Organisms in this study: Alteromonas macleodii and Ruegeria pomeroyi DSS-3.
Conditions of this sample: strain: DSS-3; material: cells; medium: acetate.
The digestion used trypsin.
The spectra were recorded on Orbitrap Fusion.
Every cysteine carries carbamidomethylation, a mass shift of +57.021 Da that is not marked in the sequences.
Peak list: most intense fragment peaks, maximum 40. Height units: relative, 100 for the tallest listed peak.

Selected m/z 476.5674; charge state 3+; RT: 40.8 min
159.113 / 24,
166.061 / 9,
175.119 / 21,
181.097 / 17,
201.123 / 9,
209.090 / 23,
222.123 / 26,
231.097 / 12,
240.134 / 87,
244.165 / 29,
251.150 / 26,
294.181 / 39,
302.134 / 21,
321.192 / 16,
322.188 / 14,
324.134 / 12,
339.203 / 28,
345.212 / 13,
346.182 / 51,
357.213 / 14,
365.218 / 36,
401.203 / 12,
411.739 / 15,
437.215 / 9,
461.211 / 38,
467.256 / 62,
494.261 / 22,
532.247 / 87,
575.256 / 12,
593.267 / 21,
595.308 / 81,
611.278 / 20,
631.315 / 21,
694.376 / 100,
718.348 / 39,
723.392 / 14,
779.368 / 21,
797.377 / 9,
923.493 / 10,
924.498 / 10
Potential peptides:
#1 IHADSSVSVADNGR, 99%
PTMs: none; Molecular formula: C57H94N20O23; Calculated monoisotopic mass: 1426.6801 Da; Intensity explained: 33%; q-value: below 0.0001; From protein: DNA gyrase subunit B (gyrB, Q5LWU8); Position in protein: 69-82; Neutral mass: 1426.680 Da; Order not shown by the fragments: I1-H2, N12-G13
Explained peaks: 532.25 is y5 | 346.18 is y3 | 718.35 is y7 | 461.21 is y4 | 251.15 is b2 | 593.27 is b6-H2O | 779.37 is b8-H2O | 175.12 is y1 | 631.32 is y6 | 611.28 is b6 | 322.19 is b3 | 437.22 is b4 | 797.38 is b8
Further peaks fit a co-eluting peptide: EKVTEAFK, charge 2, m/z 476.26; its peaks: 294.18 is y2 | 357.21 is b3 | 365.22 is y3 | 494.26 is y4 | 595.31 is y5 | 694.38 is y6